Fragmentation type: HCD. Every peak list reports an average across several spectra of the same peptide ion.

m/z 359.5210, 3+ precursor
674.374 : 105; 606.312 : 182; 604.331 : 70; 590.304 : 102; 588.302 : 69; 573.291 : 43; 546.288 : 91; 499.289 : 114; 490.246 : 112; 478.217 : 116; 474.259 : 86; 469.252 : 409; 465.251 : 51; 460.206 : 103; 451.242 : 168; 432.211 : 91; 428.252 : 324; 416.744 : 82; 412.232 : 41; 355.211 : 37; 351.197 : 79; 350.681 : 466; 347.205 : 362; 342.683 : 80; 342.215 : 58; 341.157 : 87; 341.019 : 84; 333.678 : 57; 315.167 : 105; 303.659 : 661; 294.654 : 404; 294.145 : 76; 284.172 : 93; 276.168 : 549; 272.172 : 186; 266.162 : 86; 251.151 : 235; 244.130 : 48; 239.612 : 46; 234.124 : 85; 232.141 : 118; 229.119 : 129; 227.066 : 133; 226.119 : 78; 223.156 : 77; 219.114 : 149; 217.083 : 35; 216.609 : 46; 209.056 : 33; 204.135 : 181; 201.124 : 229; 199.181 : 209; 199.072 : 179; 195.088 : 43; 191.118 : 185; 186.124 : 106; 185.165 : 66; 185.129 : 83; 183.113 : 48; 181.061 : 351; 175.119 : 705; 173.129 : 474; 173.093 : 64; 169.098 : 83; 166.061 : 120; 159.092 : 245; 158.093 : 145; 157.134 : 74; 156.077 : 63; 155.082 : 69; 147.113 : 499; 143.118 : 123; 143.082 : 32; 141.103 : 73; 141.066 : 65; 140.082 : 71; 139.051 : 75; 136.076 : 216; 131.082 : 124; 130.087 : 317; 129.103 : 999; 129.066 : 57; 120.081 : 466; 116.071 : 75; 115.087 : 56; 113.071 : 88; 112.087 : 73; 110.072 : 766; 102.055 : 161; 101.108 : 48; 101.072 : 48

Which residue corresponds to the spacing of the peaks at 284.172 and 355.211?
Difference 71.039, in line with alanine (A) (residue mass 71.037).

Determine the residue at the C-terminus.
That is lysine (K).

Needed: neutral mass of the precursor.
1075.541 Da, the result of (m/z minus 1.00728) times 3.

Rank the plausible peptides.
EDLLHGGAHK
Confidence in the match: 99%
Close rivals: none

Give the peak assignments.
immonium K 101.108; a1 102.055; immonium H 110.072; y1-H2O 129.103; y1-NH3 130.087; y1 147.113; a2 217.083; b2-H2O 227.066; y2-H2O 266.162; y2 284.172; y6^2 303.659; y3 355.211; y4 412.232; y8^2 416.744; y9-H2O^2 465.251; y5 469.252; y9^2 474.259; y6 606.312